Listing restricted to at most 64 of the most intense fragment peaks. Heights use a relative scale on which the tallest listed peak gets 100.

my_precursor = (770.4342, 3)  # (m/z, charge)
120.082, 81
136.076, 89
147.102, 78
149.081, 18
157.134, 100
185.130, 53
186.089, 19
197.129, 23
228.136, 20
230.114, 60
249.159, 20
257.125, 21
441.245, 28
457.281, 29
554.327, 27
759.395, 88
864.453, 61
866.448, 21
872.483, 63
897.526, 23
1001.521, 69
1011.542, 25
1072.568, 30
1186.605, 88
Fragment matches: 759.395 is y7 | 872.483 is y8 +I | 1001.521 is y9 +E | 1072.568 is y10 +A | 1186.605 is y11 +N | 185.130 is b2 +AI | 441.245 is b5 +AAN | 554.327 is b6 +I | 897.526 is b9 +PVF | 157.134 is a2 | 186.089 is internal AN | 197.129 is internal PV | 228.136 is internal NI | 257.125 is internal AAN | 457.281 is internal IPVF | 120.082 is immonium F
Proposed peptide: AIAANIPVFLINAEINQEGLAK 0.90
Theoretical neutral mass: 2308.2791 Da
Mass error: +0.7 ppm
Explained intensity: 67%
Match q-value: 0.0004
Source protein: RbsB-2, ribose ABC transporter, periplasmic D-ribose-binding protein (rbsB-2, Q578Y0)
Protein positions: 103-124

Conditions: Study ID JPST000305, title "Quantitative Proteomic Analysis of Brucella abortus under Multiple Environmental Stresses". The material is from Brucella abortus. Recorded for this sample: strain: 104-M; material: cells. Enzymatic digestion was performed using trypsin. The spectra were recorded on Q Exactive.